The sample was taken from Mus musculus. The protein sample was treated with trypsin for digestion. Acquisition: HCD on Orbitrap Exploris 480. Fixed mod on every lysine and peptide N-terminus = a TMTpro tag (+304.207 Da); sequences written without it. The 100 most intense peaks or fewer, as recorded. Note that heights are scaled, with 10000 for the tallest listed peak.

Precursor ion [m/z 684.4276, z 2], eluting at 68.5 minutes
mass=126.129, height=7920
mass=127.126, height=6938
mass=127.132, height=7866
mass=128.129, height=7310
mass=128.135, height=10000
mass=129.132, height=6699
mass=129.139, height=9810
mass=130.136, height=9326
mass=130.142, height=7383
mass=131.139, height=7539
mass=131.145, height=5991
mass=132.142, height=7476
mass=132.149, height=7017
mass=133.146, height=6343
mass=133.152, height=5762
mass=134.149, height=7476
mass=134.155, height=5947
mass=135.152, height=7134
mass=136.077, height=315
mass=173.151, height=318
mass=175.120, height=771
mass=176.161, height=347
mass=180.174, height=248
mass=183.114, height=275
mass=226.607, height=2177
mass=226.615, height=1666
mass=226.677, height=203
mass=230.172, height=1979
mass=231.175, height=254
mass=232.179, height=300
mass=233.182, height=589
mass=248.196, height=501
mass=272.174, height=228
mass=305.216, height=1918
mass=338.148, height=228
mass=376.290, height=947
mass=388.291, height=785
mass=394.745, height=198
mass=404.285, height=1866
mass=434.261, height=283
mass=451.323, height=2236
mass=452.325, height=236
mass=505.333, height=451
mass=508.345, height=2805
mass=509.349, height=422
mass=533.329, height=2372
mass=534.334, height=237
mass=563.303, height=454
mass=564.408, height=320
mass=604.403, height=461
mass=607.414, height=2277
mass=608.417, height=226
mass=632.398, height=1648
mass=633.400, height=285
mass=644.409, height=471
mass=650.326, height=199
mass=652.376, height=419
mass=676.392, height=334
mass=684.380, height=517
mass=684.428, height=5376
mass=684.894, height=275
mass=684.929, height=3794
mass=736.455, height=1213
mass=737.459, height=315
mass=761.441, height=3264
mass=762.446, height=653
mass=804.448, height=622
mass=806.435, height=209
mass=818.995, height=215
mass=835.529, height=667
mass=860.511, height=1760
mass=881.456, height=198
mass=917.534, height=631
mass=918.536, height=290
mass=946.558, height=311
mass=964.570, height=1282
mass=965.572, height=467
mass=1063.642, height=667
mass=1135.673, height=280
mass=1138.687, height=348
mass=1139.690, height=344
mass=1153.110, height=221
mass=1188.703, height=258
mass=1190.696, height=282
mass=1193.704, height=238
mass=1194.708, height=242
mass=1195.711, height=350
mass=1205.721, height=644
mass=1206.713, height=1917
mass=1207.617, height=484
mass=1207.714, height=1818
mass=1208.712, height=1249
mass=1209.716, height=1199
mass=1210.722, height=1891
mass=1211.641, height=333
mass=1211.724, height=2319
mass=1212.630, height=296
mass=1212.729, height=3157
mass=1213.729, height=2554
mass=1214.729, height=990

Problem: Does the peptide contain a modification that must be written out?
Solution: No, none.

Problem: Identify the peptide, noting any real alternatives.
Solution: VEVEVGK
Est. probability: 99%
Not ruled out: -

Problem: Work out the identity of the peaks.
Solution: 126.129 -> reporter ion; 127.126 -> reporter ion; 127.132 -> reporter ion; 128.129 -> reporter ion; 128.135 -> reporter ion; 129.132 -> reporter ion; 129.139 -> reporter ion; 130.136 -> reporter ion; 130.142 -> reporter ion; 131.139 -> reporter ion; 131.145 -> reporter ion; 132.142 -> reporter ion; 132.149 -> reporter ion; 133.146 -> reporter ion; 133.152 -> reporter ion; 134.149 -> reporter ion; 134.155 -> reporter ion; 135.152 -> reporter ion; 305.216 -> intact tag; 376.290 -> a1; 404.285 -> b1; 451.323 -> y1; 452.325 -> y1+i; 505.333 -> a2; 508.345 -> y2; 509.349 -> y2+i; 533.329 -> b2; 534.334 -> b2+i; 604.403 -> a3; 607.414 -> y3; 608.417 -> y3+i; 632.398 -> b3; 633.400 -> b3+i; 684.428 -> p^2; 684.929 -> p^2+i; 736.455 -> y4; 737.459 -> y4+i; 761.441 -> b4; 762.446 -> b4+i; 835.529 -> y5; 860.511 -> b5; 917.534 -> b6; 918.536 -> b6+i; 946.558 -> y6-H2O; 964.570 -> y6; 965.572 -> y6+i

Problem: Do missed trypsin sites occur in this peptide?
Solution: Zero.